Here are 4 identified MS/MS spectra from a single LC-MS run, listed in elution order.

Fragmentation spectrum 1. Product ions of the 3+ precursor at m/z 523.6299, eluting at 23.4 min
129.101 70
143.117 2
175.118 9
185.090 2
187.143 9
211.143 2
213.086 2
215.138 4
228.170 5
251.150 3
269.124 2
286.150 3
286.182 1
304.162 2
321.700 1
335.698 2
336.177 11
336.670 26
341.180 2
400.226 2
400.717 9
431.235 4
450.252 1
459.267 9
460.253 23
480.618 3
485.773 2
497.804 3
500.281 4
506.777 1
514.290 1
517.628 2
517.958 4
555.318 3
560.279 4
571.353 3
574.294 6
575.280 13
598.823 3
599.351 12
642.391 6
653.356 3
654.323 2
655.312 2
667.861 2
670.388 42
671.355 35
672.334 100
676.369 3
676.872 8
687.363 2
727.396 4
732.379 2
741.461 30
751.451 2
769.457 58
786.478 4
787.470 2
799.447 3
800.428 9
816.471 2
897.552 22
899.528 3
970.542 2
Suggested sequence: ERTLVAVKPDGVQ(deam)R (confidence 98%)
Share of listed intensity explained: 69%; Backbone bonds with an ion: 11 of 13
Ion assignments: 175.118 is y1, 304.162 is y2, 460.253 is y4, 575.280 is y5, 672.334 is y6, 336.670 is y6^2+, 800.428 is y7, 400.717 is y7^2+, 450.252 is y8^2+, 970.542 is y9, 485.773 is y9^2+, 480.618 is y13^3+, 286.150 is b2, 500.281 is b4, 599.351 is b5, 670.388 is b6, 335.698 is b6^2+, 769.457 is b7, 897.552 is b8, 497.804 is b9^2+, 555.318 is b10^2+, 654.323 is y6-18, 655.312 is y6-17, 269.124 is b2-17, 653.356 is b6-17, 751.451 is b7-18, 571.353 is a5, 642.391 is a6, 741.461 is a7, 517.628 is prec-18^3+, 517.958 is prec-17^3+, 185.090 is int(PD-28), 187.143 is int(TL-28), 213.086 is int(PD), 215.138 is int(TL), 228.170 is int(VK), 341.180 is int(KPD)

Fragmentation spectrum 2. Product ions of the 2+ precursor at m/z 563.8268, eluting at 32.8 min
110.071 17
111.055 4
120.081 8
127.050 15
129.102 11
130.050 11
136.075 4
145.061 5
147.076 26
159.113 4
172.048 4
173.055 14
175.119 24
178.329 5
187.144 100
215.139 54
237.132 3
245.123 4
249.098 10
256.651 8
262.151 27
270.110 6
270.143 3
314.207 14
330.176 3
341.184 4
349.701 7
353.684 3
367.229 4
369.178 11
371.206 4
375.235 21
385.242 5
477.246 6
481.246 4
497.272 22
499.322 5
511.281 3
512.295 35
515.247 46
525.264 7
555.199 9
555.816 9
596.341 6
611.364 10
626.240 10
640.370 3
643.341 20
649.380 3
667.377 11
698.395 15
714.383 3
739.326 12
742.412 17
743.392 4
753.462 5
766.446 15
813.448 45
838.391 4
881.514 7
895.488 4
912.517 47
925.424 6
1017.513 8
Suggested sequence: TLVAVKPDGVQ (confidence 99%)
Share of listed intensity explained: 52%; Backbone bonds with an ion: 7 of 10
Ion assignments: 147.076 is y1, 515.247 is y5, 643.341 is y6, 742.412 is y7, 813.448 is y8, 912.517 is y9, 215.139 is b2, 314.207 is b3, 385.242 is b4, 881.514 is b9, 130.050 is y1-17, 895.488 is y9-17, 367.229 is b4-18, 187.144 is a2, 145.061 is int(DG-28), 173.055 is int(DG), 270.110 is int(PDG), 341.184 is int(KPD), 369.178 is int(PDGV)

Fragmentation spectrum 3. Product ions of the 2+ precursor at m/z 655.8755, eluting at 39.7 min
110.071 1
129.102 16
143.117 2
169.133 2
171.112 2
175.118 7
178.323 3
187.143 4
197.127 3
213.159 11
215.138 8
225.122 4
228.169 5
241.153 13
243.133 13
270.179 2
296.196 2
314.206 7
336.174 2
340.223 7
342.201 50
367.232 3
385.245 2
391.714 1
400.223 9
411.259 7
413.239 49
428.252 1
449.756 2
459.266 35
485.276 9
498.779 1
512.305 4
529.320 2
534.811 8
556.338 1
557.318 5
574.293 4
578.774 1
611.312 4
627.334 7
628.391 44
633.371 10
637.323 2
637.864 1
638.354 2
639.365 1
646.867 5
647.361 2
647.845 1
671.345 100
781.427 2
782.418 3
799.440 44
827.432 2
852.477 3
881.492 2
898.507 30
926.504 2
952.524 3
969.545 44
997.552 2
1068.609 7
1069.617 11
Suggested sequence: (fo)-TLVAVKPDGVQR (confidence 90%)
Share of listed intensity explained: 74%; Backbone bonds with an ion: 8 of 11
Ion assignments: 175.118 is y1, 459.266 is y4, 574.293 is y5, 671.345 is y6, 336.174 is y6^2+, 799.440 is y7, 400.223 is y7^2+, 898.507 is y8, 449.756 is y8^2+, 969.545 is y9, 485.276 is y9^2+, 1068.609 is y10, 534.811 is y10^2+, 243.133 is b2, 342.201 is b3, 413.239 is b4, 512.305 is b5, 852.477 is b8, 781.427 is y7-18, 782.418 is y7-17, 391.714 is y7-17^2+, 952.524 is y9-17, 225.122 is b2-18, 215.138 is a2, 314.206 is a3, 385.245 is a4, 646.867 is prec-18^2+, 647.361 is prec-17^2+, 143.117 is int(VA-28), 171.112 is int(VA), 213.159 is int(LV), 228.169 is int(VK), 270.179 is int(VAV)

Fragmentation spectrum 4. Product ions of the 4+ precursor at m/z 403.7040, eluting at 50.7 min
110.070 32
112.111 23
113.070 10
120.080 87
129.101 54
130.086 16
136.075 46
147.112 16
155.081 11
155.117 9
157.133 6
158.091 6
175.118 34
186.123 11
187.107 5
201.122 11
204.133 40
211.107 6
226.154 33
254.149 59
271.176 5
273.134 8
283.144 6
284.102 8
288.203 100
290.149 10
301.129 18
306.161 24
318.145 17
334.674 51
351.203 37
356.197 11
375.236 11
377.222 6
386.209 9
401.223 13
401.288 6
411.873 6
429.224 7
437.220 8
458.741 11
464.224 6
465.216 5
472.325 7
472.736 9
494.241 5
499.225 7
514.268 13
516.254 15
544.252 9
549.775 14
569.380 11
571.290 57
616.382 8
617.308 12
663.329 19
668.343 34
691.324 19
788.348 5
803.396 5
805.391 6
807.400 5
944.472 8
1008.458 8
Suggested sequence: (+26)-INFDKYHPGYFGK (confidence 90%)
Share of listed intensity explained: 66%; Backbone bonds with an ion: 10 of 12
Ion assignments: 147.112 is y1, 204.133 is y2, 351.203 is y3, 514.268 is y4, 571.290 is y5, 668.343 is y6, 334.674 is y6^2+, 805.391 is y7, 254.149 is b2, 401.223 is b3, 516.254 is b4, 807.400 is b6, 944.472 is b7, 472.736 is b7^2+, 549.775 is b9^2+, 129.101 is y1-18, 130.086 is y1-17, 186.123 is y2-18, 187.107 is y2-17, 499.225 is b4-17, 464.224 is b7-17^2+, 112.111 is a1, 226.154 is a2, 155.081 is int(PG), 273.134 is int(YH-28), 301.129 is int(YH), 318.145 is int(PGY), 429.224 is int(KYH), 465.216 is int(PGYF), 544.252 is int(DKYH), 110.070 is imm(H), 120.080 is imm(F), 136.075 is imm(Y)

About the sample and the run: Species sampled: Homo sapiens. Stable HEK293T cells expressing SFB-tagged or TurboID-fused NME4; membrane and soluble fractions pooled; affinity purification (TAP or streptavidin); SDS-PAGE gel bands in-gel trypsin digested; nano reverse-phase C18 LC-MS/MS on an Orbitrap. Sample details: strain: HEK293T; material: cells; treatment: bait: NME4. The enzyme used for digestion was trypsin. Acquisition details: instrument Q Exactive HF, fragmentation HCD.